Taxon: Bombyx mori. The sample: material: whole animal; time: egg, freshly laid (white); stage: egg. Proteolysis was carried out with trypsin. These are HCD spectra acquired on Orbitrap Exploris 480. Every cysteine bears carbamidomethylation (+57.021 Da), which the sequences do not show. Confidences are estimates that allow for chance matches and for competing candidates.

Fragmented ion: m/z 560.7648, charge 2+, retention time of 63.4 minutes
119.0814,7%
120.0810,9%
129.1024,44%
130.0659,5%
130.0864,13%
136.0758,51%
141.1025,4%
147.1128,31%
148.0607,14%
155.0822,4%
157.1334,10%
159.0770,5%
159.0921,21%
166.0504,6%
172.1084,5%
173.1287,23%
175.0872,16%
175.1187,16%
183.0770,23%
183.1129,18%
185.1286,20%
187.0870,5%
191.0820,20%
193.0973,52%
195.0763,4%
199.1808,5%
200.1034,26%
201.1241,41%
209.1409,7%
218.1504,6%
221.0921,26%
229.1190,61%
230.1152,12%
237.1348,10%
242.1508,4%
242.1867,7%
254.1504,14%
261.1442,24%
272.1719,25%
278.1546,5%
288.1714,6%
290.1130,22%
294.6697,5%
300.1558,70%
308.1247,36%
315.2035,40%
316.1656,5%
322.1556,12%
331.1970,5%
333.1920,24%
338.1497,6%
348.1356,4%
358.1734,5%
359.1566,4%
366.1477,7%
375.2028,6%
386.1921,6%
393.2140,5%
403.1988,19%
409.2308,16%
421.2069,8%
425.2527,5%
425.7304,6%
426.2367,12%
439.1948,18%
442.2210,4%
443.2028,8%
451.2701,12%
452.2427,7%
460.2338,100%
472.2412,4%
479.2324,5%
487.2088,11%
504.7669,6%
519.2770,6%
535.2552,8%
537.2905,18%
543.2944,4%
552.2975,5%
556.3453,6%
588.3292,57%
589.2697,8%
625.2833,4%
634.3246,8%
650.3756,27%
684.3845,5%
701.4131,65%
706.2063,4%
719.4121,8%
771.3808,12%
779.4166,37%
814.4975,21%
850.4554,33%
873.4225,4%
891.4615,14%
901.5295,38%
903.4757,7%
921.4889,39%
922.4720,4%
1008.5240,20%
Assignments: 129.10 [y1-H2O]; 130.09 [y1-NH3]; 136.08 [imm. Y]; 147.11 [y1]; 159.09 [imm. W]; 316.17 [y2-NH3]; 322.16 [a2]; 333.19 [y2]; 386.19 [y6++]; 479.23 [y7++]; 487.21 [b3]; 535.26 [y4]; 634.32 [y5]; 771.38 [y6]
Rank 1: YWHVSDWK
Confidence: 90%
Close rivals: none close
PTMs: none | Chemical formula: C55H69N13O13 | Share of listed intensity explained: 15% | Precursor neutral mass: 1119.515 Da | Order not shown by the fragments: S5-D6